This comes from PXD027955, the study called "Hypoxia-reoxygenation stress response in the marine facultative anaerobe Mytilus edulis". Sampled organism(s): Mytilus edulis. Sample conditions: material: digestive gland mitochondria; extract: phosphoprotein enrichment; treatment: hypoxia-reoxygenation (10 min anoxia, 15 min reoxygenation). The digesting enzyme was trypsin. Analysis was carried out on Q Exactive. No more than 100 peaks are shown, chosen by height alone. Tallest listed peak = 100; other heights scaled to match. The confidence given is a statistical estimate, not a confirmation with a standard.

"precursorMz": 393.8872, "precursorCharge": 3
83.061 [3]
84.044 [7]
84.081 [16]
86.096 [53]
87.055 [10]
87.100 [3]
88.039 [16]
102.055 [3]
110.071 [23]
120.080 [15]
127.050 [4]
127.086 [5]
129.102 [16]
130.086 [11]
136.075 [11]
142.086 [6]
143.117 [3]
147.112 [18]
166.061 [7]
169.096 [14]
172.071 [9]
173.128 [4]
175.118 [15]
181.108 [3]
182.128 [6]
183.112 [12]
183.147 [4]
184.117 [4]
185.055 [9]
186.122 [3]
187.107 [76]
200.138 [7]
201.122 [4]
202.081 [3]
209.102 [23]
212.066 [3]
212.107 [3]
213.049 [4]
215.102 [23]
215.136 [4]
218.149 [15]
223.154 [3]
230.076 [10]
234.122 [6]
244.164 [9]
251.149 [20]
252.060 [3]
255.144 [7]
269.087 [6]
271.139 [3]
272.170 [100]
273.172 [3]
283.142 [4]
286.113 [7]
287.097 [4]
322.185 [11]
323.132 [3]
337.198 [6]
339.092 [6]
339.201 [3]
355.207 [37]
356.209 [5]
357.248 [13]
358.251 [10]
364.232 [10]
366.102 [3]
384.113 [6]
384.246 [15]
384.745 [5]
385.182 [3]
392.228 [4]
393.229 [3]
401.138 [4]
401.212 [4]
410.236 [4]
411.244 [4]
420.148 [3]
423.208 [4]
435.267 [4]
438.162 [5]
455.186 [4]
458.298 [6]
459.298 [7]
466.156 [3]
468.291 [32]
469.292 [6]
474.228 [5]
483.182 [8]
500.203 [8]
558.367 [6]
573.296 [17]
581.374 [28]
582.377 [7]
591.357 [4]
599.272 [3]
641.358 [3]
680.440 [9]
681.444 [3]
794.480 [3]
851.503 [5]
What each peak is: 147.112 (y1), 218.149 (y2), 355.207 (y3), 468.291 (y4), 581.374 (y5), 680.440 (y6), 794.480 (y7), 851.503 (y8), 215.102 (b2), 500.203 (b5), 599.272 (b6), 129.102 (y1-H2O), 130.086 (y1-NH3), 200.138 (y2-H2O), 201.122 (y2-NH3), 337.198 (y3-H2O), 483.182 (b5-NH3), 187.107 (a2), 271.139 (GNV internal), 286.113 (NGN internal), 287.097 (DNG internal), 322.185 (IHA internal), 364.232 (IIH internal), 385.182 (NGNV internal), 401.138 (DNGN internal), 435.267 (IIHA internal), 84.081 (immonium K-NH3), 86.096 (immonium L/I), 87.055 (immonium N), 88.039 (immonium D), 110.071 (immonium H), 87.100 (immonium L/I 13C), 356.209 (y3 13C), 469.292 (y4 13C), 582.377 (y5 13C), 681.444 (y6 13C)
Best hit: VDNGNVIIHAK (confident)
Modified residues: none; Error: -0.8 ppm; Bond coverage: 9 of 10; From protein: SHSP domain-containing protein (MEDL_36713, A0A8S3SYN5); Position in protein: 82-92; Taxon: Mytilus edulis; Residues whose order the peaks leave open: V1-D2